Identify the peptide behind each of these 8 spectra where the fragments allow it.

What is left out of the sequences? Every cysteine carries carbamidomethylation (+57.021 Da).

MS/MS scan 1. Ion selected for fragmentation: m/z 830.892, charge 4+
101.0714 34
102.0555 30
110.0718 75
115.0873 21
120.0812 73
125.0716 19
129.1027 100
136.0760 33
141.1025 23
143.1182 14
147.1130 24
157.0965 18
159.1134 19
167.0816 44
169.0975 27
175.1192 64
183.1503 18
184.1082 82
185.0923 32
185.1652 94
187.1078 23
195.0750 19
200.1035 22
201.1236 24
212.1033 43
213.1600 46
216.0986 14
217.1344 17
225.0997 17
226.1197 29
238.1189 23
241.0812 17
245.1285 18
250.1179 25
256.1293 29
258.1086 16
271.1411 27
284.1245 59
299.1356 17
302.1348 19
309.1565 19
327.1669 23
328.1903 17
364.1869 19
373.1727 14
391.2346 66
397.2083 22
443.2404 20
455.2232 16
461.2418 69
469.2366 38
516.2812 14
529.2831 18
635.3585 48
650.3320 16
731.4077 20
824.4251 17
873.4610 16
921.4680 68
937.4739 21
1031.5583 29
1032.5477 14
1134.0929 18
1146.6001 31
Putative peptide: unidentified
Measured neutral mass: 3319.539 Da

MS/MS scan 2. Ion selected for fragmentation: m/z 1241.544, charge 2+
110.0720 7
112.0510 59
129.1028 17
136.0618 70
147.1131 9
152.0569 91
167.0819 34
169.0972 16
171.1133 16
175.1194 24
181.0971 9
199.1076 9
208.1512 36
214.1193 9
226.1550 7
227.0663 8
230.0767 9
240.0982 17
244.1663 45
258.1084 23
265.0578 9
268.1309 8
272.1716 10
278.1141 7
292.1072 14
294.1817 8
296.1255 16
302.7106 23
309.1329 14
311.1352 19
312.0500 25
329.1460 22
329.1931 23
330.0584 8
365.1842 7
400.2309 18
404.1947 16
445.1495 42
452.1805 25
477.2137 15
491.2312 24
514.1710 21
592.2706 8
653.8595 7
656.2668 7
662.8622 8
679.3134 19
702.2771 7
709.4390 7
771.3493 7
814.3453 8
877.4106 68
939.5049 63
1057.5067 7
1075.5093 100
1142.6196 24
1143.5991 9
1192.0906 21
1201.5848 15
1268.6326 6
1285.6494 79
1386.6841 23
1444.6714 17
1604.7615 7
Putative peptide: QEAPS(+79.97)PTSSMTPLPTPTSTSCPK (55%); alternatively QEAPSPTS(+79.97)SMTPLPTPTSTSCPK (20%); alternatively QEAPSPT(+79.97)SSMTPLPTPTSTSCPK (15%); alternatively QEAPSPTSS(+79.97)MTPLPTPTSTSCPK (5%)
Measured neutral mass: 2481.073 Da
Ions assigned, taking the likeliest candidate:
y10 1075.5093
y12 1285.6494
y8 877.4106
y2 244.1663
y4 491.2312
y13 1386.6841
b2 258.1084
b3 329.1460
y6 679.3134
b3-H2O 311.1352
y1-H2O 129.1028
b2-H2O 240.0982
y3 404.1947
y1 147.1131
y5 592.2706
y15 1604.7615
y2-H2O 226.1550
y10-H2O 1057.5067
y12-NH3 1268.6326

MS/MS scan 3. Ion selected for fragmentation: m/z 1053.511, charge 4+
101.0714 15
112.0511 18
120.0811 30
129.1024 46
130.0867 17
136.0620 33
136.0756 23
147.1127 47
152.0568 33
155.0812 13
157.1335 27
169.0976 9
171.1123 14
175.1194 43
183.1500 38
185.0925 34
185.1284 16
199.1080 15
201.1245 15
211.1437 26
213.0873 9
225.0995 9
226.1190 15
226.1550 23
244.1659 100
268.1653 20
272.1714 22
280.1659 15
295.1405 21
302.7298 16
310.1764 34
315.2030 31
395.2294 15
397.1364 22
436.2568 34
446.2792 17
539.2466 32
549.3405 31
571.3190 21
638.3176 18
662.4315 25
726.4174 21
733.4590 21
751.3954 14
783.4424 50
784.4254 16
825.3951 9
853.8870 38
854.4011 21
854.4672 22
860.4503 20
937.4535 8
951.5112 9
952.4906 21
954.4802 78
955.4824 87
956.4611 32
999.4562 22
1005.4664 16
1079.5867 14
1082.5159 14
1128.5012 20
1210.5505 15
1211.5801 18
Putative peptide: unassigned
Measured neutral mass: 4210.015 Da

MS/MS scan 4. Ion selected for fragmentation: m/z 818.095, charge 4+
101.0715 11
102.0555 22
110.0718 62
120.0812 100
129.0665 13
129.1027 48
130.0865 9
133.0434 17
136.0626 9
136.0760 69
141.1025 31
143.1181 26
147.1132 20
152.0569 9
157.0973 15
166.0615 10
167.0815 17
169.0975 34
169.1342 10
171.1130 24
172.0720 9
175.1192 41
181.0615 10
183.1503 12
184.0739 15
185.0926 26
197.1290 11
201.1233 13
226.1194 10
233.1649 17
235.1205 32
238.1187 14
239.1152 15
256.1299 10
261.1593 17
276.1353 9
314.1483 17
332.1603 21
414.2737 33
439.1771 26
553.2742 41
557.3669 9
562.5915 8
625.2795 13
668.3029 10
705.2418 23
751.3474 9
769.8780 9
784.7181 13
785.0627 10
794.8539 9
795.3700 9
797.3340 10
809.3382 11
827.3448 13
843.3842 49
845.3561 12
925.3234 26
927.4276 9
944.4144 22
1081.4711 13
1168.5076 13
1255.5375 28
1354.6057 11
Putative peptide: not identified
Measured neutral mass: 3268.351 Da

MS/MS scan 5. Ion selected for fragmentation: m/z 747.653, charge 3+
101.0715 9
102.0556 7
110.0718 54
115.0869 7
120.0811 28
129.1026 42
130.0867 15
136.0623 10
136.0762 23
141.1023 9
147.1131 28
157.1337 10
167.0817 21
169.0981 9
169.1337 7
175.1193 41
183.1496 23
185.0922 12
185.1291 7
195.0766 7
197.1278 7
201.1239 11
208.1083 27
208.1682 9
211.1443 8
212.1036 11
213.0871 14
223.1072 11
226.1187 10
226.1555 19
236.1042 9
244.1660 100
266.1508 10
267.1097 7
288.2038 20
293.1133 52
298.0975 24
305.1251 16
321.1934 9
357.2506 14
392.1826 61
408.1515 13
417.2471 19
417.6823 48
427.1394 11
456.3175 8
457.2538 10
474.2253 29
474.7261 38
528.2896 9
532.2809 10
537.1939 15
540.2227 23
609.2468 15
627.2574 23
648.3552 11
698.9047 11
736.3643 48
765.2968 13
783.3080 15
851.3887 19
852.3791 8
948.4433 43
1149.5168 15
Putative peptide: unassigned
Measured neutral mass: 2239.937 Da

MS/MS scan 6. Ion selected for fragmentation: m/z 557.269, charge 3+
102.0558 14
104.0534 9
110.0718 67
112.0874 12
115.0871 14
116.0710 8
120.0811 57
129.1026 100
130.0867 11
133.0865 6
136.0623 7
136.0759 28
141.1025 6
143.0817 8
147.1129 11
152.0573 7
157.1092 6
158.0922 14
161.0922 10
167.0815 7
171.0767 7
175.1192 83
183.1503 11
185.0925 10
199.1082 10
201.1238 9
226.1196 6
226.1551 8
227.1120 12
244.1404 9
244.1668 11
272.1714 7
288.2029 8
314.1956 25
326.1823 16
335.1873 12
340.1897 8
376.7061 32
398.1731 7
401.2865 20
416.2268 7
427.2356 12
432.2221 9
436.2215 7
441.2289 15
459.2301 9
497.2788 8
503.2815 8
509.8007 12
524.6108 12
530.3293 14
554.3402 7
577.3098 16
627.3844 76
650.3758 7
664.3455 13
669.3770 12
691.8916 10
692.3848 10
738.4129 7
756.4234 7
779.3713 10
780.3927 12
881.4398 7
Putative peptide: SRIS(+79.97)KDM(+15.99)EPELLR (95%)
Measured neutral mass: 1668.785 Da
Ions assigned:
y1 175.1192
y5 627.3844
y5^2 314.1956
y3 401.2865
y1-NH3 158.0922
Imm-E 102.0558
y4 530.3293
prec-H3PO4^3 524.6108
b2-NH3 227.1120
b6-H3PO4^2 335.1873
Imm-R-NH3 112.0874
Imm-M 104.0534
b2 244.1404
y2 288.2029
int. PEL 340.1897
b5-H3PO4 554.3402
y6-H2O 738.4129
y6 756.4234
y1-H2O 157.1092

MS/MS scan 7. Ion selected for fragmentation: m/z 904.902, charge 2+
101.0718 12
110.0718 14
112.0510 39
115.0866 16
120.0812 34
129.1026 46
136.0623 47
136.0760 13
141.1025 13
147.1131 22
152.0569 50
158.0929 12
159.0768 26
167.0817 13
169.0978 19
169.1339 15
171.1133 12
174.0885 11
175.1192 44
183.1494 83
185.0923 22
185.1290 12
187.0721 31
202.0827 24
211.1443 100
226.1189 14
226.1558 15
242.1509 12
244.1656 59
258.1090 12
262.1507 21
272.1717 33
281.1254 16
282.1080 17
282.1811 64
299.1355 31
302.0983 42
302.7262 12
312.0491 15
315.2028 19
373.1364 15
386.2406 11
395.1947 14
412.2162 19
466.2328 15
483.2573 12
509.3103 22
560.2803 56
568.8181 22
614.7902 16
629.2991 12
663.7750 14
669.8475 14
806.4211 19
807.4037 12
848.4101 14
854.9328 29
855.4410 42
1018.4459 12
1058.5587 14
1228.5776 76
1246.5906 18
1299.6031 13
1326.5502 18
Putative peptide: NSPLAPLTCQS(+79.97)PNSSR (95%)
Measured neutral mass: 1807.789 Da
Ions assigned:
y11-H3PO4 1228.5776
int. PLA 282.1811
y5 560.2803
y1 175.1192
b3 299.1355
b2 202.0827
y2 262.1507
b4 412.2162
y11 1326.5502
b3-NH3 282.1080
y11-H3PO4^2 614.7902
b3-H2O 281.1254
b5-NH3 466.2328
b4-NH3 395.1947
y11^2 663.7750
y12-H3PO4 1299.6031
y9-H3PO4 1018.4459
Imm-Q 101.0718
y6-H3PO4 629.2991
y1-NH3 158.0929
b5 483.2573
a2 174.0885

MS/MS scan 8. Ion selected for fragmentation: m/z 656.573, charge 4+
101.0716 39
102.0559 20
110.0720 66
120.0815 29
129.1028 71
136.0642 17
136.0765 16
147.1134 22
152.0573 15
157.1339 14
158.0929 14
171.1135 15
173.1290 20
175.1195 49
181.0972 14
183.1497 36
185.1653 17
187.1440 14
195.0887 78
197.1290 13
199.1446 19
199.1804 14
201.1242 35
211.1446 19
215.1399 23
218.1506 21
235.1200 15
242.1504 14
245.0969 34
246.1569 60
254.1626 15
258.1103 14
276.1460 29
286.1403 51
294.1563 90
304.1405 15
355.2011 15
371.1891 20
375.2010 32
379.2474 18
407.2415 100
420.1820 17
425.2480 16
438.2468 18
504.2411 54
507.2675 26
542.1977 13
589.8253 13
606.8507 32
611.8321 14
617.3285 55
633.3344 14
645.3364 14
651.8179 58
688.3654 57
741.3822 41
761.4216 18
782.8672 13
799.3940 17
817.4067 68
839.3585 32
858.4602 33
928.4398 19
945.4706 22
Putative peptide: unidentified
Measured neutral mass: 2622.263 Da

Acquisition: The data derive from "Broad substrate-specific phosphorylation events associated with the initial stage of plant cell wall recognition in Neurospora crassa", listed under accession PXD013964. The origin of the sample is Neurospora crassa. Mycelia lysed, reduced, alkylated, trypsin digested, C18 desalted; 200 µg peptides enriched for phosphopeptides by Fe3+-NTA IMAC; label-free LC-MS/MS on Q Exactive (HF) for global and phospho-proteome.